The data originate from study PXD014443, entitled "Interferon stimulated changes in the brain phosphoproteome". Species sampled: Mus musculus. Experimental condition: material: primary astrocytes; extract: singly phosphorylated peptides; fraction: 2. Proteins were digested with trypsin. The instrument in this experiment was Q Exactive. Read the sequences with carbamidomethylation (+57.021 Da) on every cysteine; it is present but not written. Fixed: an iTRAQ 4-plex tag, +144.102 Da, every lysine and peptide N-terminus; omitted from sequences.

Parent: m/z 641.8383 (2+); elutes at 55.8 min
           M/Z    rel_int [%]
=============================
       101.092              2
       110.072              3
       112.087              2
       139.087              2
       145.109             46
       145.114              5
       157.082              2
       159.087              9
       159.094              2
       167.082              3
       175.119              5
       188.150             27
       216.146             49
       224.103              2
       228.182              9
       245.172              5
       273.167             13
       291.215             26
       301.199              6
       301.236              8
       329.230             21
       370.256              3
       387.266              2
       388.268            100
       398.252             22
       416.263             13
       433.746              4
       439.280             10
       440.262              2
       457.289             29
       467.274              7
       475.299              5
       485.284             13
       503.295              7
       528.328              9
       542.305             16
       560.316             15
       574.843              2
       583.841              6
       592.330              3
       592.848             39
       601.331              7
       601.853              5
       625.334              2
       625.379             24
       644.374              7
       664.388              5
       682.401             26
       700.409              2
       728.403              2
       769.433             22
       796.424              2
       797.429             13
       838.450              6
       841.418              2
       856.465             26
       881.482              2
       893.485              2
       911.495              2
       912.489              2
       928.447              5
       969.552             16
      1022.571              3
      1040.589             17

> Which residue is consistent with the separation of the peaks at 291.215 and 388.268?
The two peaks differ by 97.053; this matches proline (P), residue mass 97.053.

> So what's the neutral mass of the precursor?
1281.662 Da = 2 × (m/z − 1.00728).

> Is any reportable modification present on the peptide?
Yes. On the peptide: phosphorylation on S8.

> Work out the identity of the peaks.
[(291.22, "y1 +K"), (388.27, "y2 +P"), (216.15, "b1 +A"), (329.23, "b2 +L"), (416.26, "b3 +S"), (503.30, "b4 +S"), (560.32, "b5 +G"), (728.40, "b7 +PA"), (370.26, "y2-18"), (457.29, "y3-98"), (528.33, "y4-98"), (625.38, "y5-98"), (682.40, "y6-98"), (769.43, "y7-98"), (856.47, "y8-98"), (969.55, "y9-98"), (398.25, "b3-18"), (485.28, "b4-18"), (542.31, "b5-18"), (797.43, "b8-98"), (188.15, "a1"), (301.24, "a2"), (475.30, "a4"), (700.41, "a7"), (592.85, "precursor-98(2+)"), (145.11, "whole tag")]

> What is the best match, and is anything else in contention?
ALSSGPAS[Phospho]PK (0.99)

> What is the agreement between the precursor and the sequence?
The error is +3.7 ppm relative to the theoretical m/z of 641.8360.

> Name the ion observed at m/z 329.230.
m/z 329.230 is assigned as b2, that is, the first 2 residues (AL), charge 1+.

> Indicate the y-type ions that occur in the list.
y1 and y2.

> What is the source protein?
Cryptochrome-2 (Cry2, Q9R194), residues 550 to 559.